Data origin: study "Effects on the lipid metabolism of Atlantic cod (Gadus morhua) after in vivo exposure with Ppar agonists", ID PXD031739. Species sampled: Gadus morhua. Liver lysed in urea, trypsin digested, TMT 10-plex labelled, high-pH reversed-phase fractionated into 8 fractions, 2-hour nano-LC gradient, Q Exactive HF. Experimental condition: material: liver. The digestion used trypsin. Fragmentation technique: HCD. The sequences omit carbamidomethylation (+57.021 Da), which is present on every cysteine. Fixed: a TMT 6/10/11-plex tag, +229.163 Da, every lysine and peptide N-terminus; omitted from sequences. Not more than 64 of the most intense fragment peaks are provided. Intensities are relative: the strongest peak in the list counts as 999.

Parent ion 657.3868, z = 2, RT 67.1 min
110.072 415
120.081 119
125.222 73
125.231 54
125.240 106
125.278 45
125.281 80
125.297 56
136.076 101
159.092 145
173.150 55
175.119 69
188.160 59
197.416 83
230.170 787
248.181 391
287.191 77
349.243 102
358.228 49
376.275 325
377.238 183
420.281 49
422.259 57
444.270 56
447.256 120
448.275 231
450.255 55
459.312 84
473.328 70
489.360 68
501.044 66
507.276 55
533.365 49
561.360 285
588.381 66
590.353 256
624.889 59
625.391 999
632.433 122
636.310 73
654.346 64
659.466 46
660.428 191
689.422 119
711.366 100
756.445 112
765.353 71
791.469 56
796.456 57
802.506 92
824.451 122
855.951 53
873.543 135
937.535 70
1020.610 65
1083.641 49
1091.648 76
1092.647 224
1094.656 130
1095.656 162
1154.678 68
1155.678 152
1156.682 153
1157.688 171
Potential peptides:
  FALVMM[Oxidation]K, favoured
  FALVM[Oxidation]MK, outside chance
Neutral mass: 1312.759 Da
Peak identities, taking the likeliest candidate: precursor-CH4SO++ at 625.391, cleaved tag at 230.170, y1 at 376.275, b3 at 561.360, y3-CH4SO at 590.353, b2 at 448.275, b4 at 660.428, b1 at 377.238, y6-CH4SO at 873.543, a4 at 632.433, y4-CH4SO at 689.422, immonium F at 120.081, a1 at 349.243, y5-CH4SO at 802.506, y2-CH4SO at 459.312, y6 at 937.535, y3 at 654.346, b5 at 791.469, a2 at 420.281, a3 at 533.365
Looks chimeric with: GYGFGLIK/2 at m/z 656.91, with b2 at 450.255, y2 at 489.360, b3 at 507.276, y4 at 659.466, b5 at 711.366, b6 at 824.451